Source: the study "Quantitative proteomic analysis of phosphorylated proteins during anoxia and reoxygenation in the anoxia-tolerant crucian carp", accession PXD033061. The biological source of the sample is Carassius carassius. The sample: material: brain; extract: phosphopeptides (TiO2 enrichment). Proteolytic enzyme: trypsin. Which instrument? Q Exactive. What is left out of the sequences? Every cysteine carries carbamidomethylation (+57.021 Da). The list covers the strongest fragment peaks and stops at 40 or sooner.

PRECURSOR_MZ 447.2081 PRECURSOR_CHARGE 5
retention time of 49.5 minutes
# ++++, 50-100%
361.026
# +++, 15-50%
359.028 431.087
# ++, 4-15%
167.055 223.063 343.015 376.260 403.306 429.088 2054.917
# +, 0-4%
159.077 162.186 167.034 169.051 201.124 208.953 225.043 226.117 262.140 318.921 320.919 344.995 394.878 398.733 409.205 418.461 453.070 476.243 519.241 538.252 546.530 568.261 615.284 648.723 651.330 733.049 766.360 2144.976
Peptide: SAEDKFSTHYDGKDIEFDK
Est. probability: 90%
Elemental formula: C98H142N24O36
Theoretical neutral mass: 2231.0019 Da
Explained intensity: 7%
Protein: LOW QUALITY PROTEIN: microtubule-associated protein 1A-like (LOC113106275, A0A6P6PRR7)
Stretches of unproven order: E3-H9, Y10-D11, G12-K13, D18-K19
Peak identities: {"b2+": 159.077, "y2+": 262.140, "y3+": 409.205, "y8++": 476.243, "y4+": 538.252, "y10++": 615.284, "y5+": 651.330, "y6+": 766.360, "y18+": 2144.976}